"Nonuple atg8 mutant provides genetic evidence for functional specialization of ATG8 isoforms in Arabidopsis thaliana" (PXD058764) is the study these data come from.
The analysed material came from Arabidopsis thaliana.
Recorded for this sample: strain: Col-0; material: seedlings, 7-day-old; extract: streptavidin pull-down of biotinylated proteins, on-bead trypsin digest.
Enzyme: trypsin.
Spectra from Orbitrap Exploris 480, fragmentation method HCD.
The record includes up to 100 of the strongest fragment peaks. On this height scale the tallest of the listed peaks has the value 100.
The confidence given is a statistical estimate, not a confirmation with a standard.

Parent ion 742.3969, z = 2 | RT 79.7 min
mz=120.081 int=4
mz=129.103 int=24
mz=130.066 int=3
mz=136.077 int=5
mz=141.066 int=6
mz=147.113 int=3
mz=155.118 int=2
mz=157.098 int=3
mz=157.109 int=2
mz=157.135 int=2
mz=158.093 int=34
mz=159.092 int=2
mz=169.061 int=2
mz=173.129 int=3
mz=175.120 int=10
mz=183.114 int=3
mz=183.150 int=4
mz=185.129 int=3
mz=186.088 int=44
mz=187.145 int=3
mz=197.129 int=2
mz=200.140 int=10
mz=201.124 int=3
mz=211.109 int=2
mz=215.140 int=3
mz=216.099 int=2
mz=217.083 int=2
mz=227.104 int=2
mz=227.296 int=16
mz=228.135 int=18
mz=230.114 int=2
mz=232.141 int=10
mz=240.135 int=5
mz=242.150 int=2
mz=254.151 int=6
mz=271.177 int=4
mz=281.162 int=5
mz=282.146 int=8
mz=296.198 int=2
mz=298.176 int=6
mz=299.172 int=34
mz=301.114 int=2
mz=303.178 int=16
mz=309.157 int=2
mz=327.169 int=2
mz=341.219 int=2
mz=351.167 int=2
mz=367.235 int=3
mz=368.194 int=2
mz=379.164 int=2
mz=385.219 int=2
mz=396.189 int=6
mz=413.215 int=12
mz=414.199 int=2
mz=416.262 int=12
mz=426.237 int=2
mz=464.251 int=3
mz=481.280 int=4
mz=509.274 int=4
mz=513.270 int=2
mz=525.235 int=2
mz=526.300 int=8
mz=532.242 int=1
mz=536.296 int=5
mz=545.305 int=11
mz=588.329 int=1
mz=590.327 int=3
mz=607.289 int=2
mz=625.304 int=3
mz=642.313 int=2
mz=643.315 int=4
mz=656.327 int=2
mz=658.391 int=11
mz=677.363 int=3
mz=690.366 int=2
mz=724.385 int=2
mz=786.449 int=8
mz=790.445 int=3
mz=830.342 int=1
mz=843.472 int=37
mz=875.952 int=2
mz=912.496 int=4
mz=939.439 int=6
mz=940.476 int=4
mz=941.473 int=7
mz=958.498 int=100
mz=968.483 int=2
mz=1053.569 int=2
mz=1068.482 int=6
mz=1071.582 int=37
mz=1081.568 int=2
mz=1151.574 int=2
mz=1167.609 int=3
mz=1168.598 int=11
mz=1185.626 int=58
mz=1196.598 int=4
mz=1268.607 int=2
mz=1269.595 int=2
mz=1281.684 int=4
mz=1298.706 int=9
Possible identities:
1) NALNLN(+0.98)GQLEIAGR | almost certain, 99%
Chemical formula: C62H106N20O22
Error: +0.1 ppm
Intensity explained: 73%
Cleavages seen: 12 of 13
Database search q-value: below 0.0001
Annotation: y1-H2O 157.109, internal-AL-CO 157.135, a2 158.093, b2-NH3 169.061, y1 175.120, internal-AL 185.129, b2 186.088, internal-LN-CO 200.140, internal-LN 228.135, y2 232.141, internal-QL 242.150, a3 271.177, b3-H2O 281.162, b3-NH3 282.146, b3 299.172, internal-N(+0.98)GQ 301.114, y3 303.178, internal-LNL 341.219, y7-NH3^2 385.219, b4-NH3 396.189, b4 413.215, internal-LN(+0.98)GQ 414.199, y4 416.262, b5-NH3 509.274, b5 526.300, y10^2 536.296, y5 545.305, y6 658.391, y7 786.449, y8 843.472, y9-NH3 941.473, y9 958.498, y10-H2O 1053.569, y10 1071.582, y11-H2O 1167.609, y11-NH3 1168.598, y11 1185.626, y12-NH3 1281.684, y12 1298.706